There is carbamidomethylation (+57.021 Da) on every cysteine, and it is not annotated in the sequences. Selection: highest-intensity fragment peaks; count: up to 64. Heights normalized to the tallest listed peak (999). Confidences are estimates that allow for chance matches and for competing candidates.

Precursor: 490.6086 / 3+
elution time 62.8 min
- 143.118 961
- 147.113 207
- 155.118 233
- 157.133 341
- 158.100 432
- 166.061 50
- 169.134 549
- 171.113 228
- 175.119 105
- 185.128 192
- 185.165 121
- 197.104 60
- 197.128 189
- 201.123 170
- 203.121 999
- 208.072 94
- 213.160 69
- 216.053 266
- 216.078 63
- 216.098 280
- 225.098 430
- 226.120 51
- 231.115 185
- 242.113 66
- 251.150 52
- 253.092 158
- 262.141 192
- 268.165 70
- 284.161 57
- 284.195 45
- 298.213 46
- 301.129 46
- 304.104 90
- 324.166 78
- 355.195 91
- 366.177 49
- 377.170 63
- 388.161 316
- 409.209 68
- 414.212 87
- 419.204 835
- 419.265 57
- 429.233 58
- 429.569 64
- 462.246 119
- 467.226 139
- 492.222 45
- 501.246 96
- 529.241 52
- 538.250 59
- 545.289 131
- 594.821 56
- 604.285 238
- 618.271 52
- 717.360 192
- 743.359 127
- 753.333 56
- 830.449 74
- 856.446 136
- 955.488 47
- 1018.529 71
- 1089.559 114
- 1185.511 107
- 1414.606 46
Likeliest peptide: ALPVASTLLHYER
Conf.: almost certain, 99%
Modified residues: none
Monoisotopic mass: 1468.8038 Da
Bond coverage: 9 of 12
Source protein: Papilin (PAPLN, A0AAA9RVQ1)
Neutral mass: 1468.804 Da
Order not shown by the fragments: A1-L2, S6-T7, Y11-E12
Annotated peaks:
m/z 157.13: a2
m/z 604.29: y4
m/z 185.13: b2
m/z 717.36: y5
m/z 467.23: y3
m/z 545.29: y9²⁺
m/z 1089.56: y9
m/z 175.12: y1
m/z 830.45: y6
m/z 1018.53: y8
m/z 429.57: y11³⁺ M+1
m/z 429.23: y11³⁺
m/z 594.82: y10²⁺

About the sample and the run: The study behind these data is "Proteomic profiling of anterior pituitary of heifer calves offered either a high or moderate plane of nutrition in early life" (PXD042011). The sample originates from Bos taurus. The protein sample was treated with trypsin for digestion. Fragmentation was carried out by HCD, with Q Exactive HF as the instrument.